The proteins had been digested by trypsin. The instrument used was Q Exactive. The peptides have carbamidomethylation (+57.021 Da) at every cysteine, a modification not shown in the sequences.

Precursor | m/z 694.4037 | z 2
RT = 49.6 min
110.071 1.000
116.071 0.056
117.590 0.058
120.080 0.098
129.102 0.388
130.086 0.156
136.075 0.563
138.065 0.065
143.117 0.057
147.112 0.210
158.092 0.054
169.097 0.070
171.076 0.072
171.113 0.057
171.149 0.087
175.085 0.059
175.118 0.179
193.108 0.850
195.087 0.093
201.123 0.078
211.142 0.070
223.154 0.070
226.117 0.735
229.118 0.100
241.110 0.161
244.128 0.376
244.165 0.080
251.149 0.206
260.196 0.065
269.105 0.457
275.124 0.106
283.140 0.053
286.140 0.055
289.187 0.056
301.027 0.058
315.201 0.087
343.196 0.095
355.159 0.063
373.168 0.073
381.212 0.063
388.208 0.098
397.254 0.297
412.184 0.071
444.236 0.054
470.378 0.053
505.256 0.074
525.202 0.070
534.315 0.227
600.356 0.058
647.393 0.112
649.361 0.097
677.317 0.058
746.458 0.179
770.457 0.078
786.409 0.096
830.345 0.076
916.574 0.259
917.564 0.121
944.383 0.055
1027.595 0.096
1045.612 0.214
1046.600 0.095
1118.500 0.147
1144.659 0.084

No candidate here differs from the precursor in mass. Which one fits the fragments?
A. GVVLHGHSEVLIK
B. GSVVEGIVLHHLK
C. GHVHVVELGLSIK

B

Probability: 99%
Assigned peaks: 110.071 imm H; 129.102 y1-H2O; 130.086 y1-NH3; 143.117 internal GI-CO; 147.112 y1; 171.113 internal GI; 201.123 internal VE-CO; 223.154 internal LH-CO; 226.117 b3-H2O; 229.118 internal VE; 244.128 b3; 251.149 internal LH; 260.196 y2; 275.124 internal HH; 286.140 internal VEG; 315.201 a4; 343.196 b4; 388.208 internal LHH; 397.254 y3; 534.315 y4; 647.393 y5; 746.458 y6; 916.574 y8; 1027.595 y9-H2O; 1045.612 y9